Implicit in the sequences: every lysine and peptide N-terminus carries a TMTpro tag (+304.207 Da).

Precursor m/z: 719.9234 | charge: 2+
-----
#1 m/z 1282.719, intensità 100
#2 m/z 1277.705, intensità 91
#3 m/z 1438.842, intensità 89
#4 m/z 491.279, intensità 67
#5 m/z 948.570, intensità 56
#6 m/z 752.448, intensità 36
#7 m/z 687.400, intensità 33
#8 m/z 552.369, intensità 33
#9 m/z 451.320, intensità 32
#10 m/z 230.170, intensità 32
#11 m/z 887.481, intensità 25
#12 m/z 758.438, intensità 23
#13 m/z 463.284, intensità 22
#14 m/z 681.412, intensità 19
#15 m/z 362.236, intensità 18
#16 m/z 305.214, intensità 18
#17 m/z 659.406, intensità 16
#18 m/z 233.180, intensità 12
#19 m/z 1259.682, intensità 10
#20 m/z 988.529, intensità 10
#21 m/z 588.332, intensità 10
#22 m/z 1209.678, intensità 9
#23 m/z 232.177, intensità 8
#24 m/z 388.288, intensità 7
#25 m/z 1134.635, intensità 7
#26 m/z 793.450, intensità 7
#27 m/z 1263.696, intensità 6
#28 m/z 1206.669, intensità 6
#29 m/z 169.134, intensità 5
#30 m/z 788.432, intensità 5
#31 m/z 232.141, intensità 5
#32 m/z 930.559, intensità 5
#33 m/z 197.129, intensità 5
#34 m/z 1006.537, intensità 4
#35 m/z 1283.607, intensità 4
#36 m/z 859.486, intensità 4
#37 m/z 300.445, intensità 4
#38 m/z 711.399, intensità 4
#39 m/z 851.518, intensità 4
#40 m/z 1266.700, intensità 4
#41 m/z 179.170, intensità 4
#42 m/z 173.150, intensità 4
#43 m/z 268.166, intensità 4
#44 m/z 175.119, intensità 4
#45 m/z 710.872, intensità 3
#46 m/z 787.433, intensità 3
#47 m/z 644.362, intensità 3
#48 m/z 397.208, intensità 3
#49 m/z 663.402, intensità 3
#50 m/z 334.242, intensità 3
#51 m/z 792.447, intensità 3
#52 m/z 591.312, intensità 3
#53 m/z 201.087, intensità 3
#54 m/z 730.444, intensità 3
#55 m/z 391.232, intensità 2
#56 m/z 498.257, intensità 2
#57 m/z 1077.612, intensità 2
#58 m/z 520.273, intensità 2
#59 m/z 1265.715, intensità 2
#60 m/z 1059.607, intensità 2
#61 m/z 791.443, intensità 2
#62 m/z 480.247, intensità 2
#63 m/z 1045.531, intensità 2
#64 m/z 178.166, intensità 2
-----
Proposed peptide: GEPVAETK
Probability: 99%
Alternative assignments: nothing close
PTMs: only the fixed ones | Monoisotopic mass: 1437.8324 Da | Bonds covered: 7 of 7 | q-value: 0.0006 | Protein: Titin (TTN, Q8WZ42) | Species: Homo sapiens | Measured neutral mass: 1437.832 Da
Identified fragments: 451.320: y1; 552.369: y2; 681.412: y3; 752.448: y4; 851.518: y5; 948.570: y6; 1077.612: y7; 362.236: b1; 491.279: b2; 588.332: b3; 687.400: b4; 758.438: b5; 887.481: b6; 988.529: b7; 663.402: y3-18; 930.559: y6-18; 1059.607: y7-18; 334.242: a1; 463.284: a2; 659.406: a4; 730.444: a5; 859.486: a6; 1438.842: parent; 169.134: int PV-28; 197.129: int PV; 201.087: int AE; 268.166: int PVA; 397.208: int EPVA; 498.257: int PVAET; 305.214: whole tag

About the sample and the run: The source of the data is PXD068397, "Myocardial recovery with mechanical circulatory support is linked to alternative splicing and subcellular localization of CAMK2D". Biological source: Homo sapiens. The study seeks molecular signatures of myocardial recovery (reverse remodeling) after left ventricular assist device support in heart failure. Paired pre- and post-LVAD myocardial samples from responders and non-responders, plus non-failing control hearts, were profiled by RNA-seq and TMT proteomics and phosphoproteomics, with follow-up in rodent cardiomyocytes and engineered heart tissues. Proteins were proteolysed with trypsin. MS used: Q Exactive HF-X. Fragment m/z values are singly charged equivalents where a charge could be assigned, and as recorded otherwise.